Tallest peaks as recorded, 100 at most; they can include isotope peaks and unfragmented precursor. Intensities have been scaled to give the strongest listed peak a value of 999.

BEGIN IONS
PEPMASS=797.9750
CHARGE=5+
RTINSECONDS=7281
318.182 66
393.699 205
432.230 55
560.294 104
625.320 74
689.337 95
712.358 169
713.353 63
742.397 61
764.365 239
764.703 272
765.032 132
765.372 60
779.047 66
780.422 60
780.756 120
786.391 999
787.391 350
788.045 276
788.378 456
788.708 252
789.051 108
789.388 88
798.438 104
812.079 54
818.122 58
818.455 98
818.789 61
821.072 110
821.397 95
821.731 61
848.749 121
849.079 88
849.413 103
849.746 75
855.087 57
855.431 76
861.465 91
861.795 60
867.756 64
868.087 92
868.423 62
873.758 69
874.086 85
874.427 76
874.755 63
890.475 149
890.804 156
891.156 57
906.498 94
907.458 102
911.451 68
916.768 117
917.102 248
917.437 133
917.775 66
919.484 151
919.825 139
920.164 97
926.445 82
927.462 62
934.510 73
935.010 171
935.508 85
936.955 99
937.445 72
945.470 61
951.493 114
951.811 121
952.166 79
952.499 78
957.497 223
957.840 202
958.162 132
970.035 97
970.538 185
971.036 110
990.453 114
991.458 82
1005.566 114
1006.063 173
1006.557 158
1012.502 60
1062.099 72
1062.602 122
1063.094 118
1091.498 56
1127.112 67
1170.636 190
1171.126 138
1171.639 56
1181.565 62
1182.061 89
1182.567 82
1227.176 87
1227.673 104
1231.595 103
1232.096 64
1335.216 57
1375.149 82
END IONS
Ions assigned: y3 +WAR at 432.230, y4 +Q at 560.294, y5 +E at 689.337, y6 +P at 786.391, y6^2+ at 393.699, y8 +GM[Oxidation] at 990.453, y9 +T at 1091.498, b6 at 712.358, b16^2+ at 936.955, b20^3+ at 764.365, b21^2+ +A at 1181.565, b21^3+ at 788.045, b22^3+ +V at 821.072, b24^3+ +TG at 873.758, b25^3+ +E at 916.768, y8-CH4SO at 926.445, b20^3+ 13C at 764.703, b20^3+ 13C2 at 765.032, b20^3+ 13C3 at 765.372, y6 13C at 787.391, b21^3+ 13C at 788.378, b21^3+ 13C2 at 788.708, b24^3+ 13C at 874.086, b24^3+ 13C2 at 874.427, b24^3+ 13C3 at 874.755, b25^3+ 13C at 917.102, b25^3+ 13C2 at 917.437, b25^3+ 13C3 at 917.775, y8 13C at 991.458, b21^2+ 13C at 1182.061, b21^2+ 13C2 at 1182.567
Best match: ERPEISPPSDFEHTIHVGFDAVTGEFTGM[Oxidation]PEQWAR (99%)
Modified residues: oxidation on M29 | Molecular formula: C177H257N47O57S | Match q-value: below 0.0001 | Residues whose order the peaks leave open: E1-S6, P7-H16, V17-D20, T23-G24, G28-M29, W33-R35

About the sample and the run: The sample is from Mus musculus. Proteolytic enzyme: trypsin. The peptide ions were fragmented by HCD; the mass spectrometer was Orbitrap Exploris 480.